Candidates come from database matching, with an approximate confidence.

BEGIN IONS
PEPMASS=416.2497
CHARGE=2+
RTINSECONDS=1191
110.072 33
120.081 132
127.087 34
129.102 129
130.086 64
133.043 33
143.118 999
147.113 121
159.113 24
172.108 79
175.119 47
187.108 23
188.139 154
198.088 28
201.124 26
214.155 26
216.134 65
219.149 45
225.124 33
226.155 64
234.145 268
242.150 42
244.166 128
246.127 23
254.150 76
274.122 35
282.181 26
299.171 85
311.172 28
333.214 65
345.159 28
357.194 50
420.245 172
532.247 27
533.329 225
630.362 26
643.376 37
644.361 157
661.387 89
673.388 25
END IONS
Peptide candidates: {"(+57.02)-LQLSVSK": "90%"}
Molecular formula: C36H66N10O12 | Monoisotopic mass: 830.4862 Da | Precursor error: -1.6 ppm | Bond coverage: 6 of 6 | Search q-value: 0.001 | Protein match: BPI fold-containing family B member 2 (BPIFB2, Q8N4F0) | Observed mass: 830.485 Da
Explained peaks: y1-H2O at 129.102, y1-NH3 at 130.086, a1 at 143.118, y1 at 147.113, internal SV-CO at 159.113, internal SV at 187.108, internal LS at 201.124, internal QL-CO at 214.155, y2-H2O at 216.134, y2 at 234.145, internal QL at 242.150, b2 at 299.171, y3 at 333.214, y4 at 420.245, y5 at 533.329, y6-H2O at 643.376, y6-NH3 at 644.361, y6 at 661.387

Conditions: Species of origin: Homo sapiens. Conditions of this sample: material: sputum. Protein digestion was performed with trypsin. Spectra from Q Exactive HF.